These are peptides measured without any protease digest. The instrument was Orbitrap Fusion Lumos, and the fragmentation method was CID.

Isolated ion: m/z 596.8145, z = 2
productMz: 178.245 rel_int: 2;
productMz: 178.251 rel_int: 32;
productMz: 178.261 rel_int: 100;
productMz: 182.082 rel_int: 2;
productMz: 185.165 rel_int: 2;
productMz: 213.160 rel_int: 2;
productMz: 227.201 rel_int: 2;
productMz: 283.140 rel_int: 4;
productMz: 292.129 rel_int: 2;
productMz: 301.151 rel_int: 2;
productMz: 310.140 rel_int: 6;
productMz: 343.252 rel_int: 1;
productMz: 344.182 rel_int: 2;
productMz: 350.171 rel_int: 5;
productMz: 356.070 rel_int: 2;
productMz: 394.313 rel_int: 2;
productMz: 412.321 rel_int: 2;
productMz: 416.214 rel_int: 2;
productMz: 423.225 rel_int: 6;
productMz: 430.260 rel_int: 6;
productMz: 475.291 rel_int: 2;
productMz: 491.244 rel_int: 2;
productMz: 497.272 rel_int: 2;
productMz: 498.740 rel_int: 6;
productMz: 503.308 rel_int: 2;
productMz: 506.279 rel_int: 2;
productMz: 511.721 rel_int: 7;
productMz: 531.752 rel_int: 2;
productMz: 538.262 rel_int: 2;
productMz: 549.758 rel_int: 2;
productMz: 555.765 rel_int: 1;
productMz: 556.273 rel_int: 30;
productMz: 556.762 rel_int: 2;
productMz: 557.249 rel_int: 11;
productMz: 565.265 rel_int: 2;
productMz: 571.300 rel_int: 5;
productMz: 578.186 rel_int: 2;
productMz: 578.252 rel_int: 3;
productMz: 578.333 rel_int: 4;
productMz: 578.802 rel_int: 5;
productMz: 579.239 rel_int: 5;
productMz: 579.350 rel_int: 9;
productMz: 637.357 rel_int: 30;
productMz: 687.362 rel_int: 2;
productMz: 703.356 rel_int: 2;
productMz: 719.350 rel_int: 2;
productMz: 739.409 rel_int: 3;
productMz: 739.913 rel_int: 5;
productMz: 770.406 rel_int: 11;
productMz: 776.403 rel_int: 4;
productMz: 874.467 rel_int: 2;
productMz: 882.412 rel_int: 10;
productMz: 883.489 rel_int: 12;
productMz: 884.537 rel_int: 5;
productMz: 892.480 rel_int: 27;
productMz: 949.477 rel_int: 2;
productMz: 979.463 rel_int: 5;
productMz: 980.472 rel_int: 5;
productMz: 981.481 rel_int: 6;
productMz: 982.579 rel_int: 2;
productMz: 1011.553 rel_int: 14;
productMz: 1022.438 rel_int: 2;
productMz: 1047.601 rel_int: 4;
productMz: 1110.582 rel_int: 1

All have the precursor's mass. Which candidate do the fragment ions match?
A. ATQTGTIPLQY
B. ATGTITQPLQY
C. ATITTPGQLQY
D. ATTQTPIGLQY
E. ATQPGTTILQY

It is E, ATQPGTTILQY. The number of matched b and y ions is 8 for A, 6 for B, 6 for C, 6 for D and 10 for E.

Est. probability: 99%
Peak assignments:
y1 182.082
b3-H2O 283.140
y2-H2O 292.129
b3 301.151
y2 310.140
y3 423.225
b6-H2O 538.262
b6 556.273
y5 637.357
b8 770.406
y8-H2O 874.467
b9 883.489
y8 892.480
b10 1011.553